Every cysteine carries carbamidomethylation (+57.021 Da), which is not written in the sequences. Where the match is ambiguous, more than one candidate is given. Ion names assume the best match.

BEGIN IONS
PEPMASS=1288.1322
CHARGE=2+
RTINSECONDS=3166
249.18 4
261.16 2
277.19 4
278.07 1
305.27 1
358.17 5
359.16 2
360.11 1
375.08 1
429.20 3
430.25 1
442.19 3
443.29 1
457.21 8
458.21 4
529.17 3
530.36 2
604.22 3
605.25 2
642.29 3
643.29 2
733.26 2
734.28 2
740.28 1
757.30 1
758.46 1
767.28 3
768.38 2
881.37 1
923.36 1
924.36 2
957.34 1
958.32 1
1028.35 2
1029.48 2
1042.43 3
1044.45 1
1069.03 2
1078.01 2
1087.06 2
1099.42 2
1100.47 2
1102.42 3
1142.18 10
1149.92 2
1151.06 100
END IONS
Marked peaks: 442.19 -> y_4, 529.17 -> y_5, 642.29 -> y_6, 757.30 -> y_7, 767.28 -> y_15++, 277.19 -> b_2, 249.18 -> a_2, 643.29 -> y_6 13C
Peptide: YLPPYVFYGVNYAAAEDISHSAK
Confidence in the match: fairly high, 90%
Runners-up: none
Modified residues: none
Chemical formula: C122H171N27O35
Calculated mass: 2574.2431 Da
Precursor mass error: +2.6 ppm
Cleavages seen: 6 of 22
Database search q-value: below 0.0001
Taxon: Bacillus subtilis
Precursor neutral mass: 2574.250 Da
Order not fixed by the main ion series: Y1-L2, P3-Y8, G9-E16, H20-K23

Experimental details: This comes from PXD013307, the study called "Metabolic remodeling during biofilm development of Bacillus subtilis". The sample was taken from Bacillus subtilis subsp. subtilis NCIB 3610 = ATCC 6051 = DSM 10. Proteins were cut into peptides with trypsin. These are HCD spectra. Fragment masses are of low resolution, good to about 0.5 m/z.